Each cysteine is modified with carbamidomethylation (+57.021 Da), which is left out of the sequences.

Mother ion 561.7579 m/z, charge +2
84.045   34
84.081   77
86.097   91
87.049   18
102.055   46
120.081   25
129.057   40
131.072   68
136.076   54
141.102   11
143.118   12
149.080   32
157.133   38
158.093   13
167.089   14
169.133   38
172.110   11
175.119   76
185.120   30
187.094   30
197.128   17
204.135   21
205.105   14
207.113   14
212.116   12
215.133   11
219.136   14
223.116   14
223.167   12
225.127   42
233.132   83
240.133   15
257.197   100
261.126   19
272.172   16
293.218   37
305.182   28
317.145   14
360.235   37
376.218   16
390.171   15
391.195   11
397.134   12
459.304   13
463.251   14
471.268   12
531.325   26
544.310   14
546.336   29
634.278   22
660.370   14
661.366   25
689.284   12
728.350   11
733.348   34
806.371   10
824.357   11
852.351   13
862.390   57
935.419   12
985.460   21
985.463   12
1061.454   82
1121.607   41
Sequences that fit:
* M(+15.99)IEVNESER (99%)
Monoisotopic mass: 1121.5023 Da
Backbone bonds with an ion: 5 of 8
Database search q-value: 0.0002
Order not shown by the fragments: M1-I2, N5-E6, S7-E8
Peak labels:
84.045   34 [immonium E-18]
84.081   77 [unknown]
86.097   91 [immonium L/I]
87.049   18 [unknown]
102.055   46 [immonium E]
120.081   25 [unknown]
129.057   40 [unknown]
131.072   68 [unknown]
136.076   54 [unknown]
141.102   11 [unknown]
143.118   12 [unknown]
149.080   32 [unknown]
157.133   38 [unknown]
158.093   13 [y1-17]
167.089   14 [unknown]
169.133   38 [unknown]
172.110   11 [unknown]
175.119   76 [y1]
185.120   30 [unknown]
187.094   30 [unknown]
197.128   17 [b2-64]
204.135   21 [unknown]
205.105   14 [unknown]
207.113   14 [unknown]
212.116   12 [unknown]
215.133   11 [unknown]
219.136   14 [unknown]
223.116   14 [unknown]
223.167   12 [unknown]
225.127   42 [unknown]
233.132   83 [a2]
240.133   15 [unknown]
257.197   100 [unknown]
261.126   19 [b2]
272.172   16 [unknown]
293.218   37 [unknown]
305.182   28 [unknown]
317.145   14 [unknown]
360.235   37 [unknown]
376.218   16 [unknown]
390.171   15 [b3]
391.195   11 [y3]
397.134   12 [unknown]
459.304   13 [unknown]
463.251   14 [unknown]
471.268   12 [unknown]
531.325   26 [unknown]
544.310   14 [unknown]
546.336   29 [unknown]
634.278   22 [y5]
660.370   14 [unknown]
661.366   25 [unknown]
689.284   12 [unknown]
728.350   11 [unknown]
733.348   34 [y6]
806.371   10 [unknown]
824.357   11 [unknown]
852.351   13 [unknown]
862.390   57 [y7]
935.419   12 [unknown]
985.460   21 [unknown]
985.463   12 [unknown]
1061.454   82 [unknown]
1121.607   41 [unknown]

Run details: Protonema extracts; anti-GFP (GFP-Trap) immunoprecipitation of Citrine-tagged AARE; SDS-PAGE band excision or on-bead trypsin digestion, C18 StageTips; nanoLC-MS/MS on Orbitrap Q Exactive Plus; Mascot and MaxQuant label-free quantification. Sample conditions: organism: Physcomitrella patens. The proteins underwent trypsin digestion.